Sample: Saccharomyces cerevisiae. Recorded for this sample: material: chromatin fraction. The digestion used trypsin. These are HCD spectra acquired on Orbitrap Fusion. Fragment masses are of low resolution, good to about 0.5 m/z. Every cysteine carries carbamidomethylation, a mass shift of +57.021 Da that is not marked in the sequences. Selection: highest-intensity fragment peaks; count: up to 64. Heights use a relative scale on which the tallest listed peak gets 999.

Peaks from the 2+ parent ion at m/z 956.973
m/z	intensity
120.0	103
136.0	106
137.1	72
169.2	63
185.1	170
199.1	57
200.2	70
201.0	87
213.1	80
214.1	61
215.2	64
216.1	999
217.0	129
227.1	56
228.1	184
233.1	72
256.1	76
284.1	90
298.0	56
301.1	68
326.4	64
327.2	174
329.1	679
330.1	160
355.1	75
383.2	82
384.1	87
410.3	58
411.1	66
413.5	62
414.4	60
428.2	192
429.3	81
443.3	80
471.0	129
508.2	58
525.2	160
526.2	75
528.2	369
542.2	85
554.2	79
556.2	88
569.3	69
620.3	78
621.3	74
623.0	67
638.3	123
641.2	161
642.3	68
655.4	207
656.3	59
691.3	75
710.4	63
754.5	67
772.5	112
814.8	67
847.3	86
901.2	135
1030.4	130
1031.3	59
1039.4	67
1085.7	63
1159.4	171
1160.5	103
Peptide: TNIVNLVEEEMLGSNDK[Label:13C(6)15N(2)], probability 99%
Mods: a heavy SILAC label on K17
Theoretical neutral mass: 1911.9339 Da
Intensity explained: 55%
Cleavages seen: 12 of 16
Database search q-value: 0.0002
From protein: eIF-2-alpha kinase activator GCN1 (GCN1, P33892)
Location: 2373-2389
Order not fixed by the main ion series: T1-N2, N15-K17
Fragment matches: y3 at 384.1; y4 at 471.0; y5 at 528.2; y6 at 641.2; y7 at 772.5; y9 at 1030.4; y10 at 1159.4; b2 at 216.1; b3 at 329.1; b4 at 428.2; b5 at 542.2; b6 at 655.4; b7 at 754.5; b2-NH3 at 199.1; b4-H2O at 410.3; b4-NH3 at 411.1; b5-NH3 at 525.2; b6-NH3 at 638.3; a3 at 301.1; b5-NH3 iso1 at 526.2; y6 iso1 at 642.3; b6 iso1 at 656.3; y9 iso1 at 1031.3; y10 iso1 at 1160.5